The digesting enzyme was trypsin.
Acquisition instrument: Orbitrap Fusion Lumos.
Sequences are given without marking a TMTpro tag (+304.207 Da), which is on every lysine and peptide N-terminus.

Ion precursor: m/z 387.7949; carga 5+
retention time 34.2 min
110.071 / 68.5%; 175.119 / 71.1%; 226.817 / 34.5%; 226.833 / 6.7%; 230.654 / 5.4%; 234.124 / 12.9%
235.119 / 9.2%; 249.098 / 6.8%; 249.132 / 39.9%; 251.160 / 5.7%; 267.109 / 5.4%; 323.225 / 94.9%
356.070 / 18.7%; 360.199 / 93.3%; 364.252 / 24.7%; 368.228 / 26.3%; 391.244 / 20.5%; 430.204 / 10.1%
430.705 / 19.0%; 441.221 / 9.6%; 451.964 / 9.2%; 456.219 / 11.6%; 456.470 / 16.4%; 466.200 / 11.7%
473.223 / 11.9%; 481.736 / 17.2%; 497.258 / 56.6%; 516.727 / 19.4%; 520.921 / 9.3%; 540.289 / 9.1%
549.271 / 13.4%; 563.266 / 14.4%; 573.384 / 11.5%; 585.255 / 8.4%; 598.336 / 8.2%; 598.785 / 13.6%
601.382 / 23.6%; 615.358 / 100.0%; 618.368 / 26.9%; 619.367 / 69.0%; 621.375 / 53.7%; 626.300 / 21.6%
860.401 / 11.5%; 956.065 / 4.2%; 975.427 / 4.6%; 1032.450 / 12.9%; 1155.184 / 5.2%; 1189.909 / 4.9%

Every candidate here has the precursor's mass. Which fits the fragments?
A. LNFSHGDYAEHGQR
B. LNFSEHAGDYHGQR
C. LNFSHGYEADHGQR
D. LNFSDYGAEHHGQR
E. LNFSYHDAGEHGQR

Option A: LNFSHGDYAEHGQR. Matched b and y fragment ions: 11 for A, 5 for B, 8 for C, 5 for D and 6 for E.

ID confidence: 98%
Ion assignments: {"110.071": "imm. H", "175.119": "y1", "249.132": "y4++", "360.199": "y3", "430.705": "y7++", "497.258": "y4", "516.727": "y9++", "585.255": "y10++", "626.300": "y5", "860.401": "y7", "975.427": "y8", "1032.450": "y9"}